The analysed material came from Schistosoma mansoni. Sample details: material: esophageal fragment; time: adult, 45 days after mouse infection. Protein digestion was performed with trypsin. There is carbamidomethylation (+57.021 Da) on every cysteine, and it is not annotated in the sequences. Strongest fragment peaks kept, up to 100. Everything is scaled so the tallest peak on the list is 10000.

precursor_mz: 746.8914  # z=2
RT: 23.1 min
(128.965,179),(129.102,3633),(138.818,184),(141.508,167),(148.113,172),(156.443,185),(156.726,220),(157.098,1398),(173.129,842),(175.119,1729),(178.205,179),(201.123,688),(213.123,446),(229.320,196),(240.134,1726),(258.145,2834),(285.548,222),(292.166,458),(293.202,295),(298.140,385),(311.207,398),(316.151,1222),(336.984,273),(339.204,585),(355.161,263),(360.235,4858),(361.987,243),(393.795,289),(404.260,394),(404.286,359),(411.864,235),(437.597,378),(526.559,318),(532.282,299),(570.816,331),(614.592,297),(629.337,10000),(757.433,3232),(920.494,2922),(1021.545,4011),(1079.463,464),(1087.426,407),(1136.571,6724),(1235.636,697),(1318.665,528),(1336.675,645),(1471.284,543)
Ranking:
1. GVTVDTYKPGDGKR (99%)
Modifications: none
Molecular formula: C64H105N19O22
Monoisotopic mass: 1491.7682 Da
Precursor mass error: +0.1 ppm
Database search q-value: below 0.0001
Taxon: Schistosoma mansoni
Observed mass: 1491.768 Da
Order not shown by the fragments: G1-V2, G10-D11, G12-K13
What each peak is: a2 (129.102) | b2 (157.098) | internal VT-CO (173.129) | y1 (175.119) | internal VT (201.123) | b3-H2O (240.134) | b3 (258.145) | internal YK (292.166) | internal TVD-H2O (298.140) | internal TVD (316.151) | b4-H2O (339.204) | y3 (360.235) | y5 (532.282) | y6 (629.337) | y7 (757.433) | y8 (920.494) | y9 (1021.545) | y10 (1136.571) | y11 (1235.636) | b13 (1318.665) | y12 (1336.675)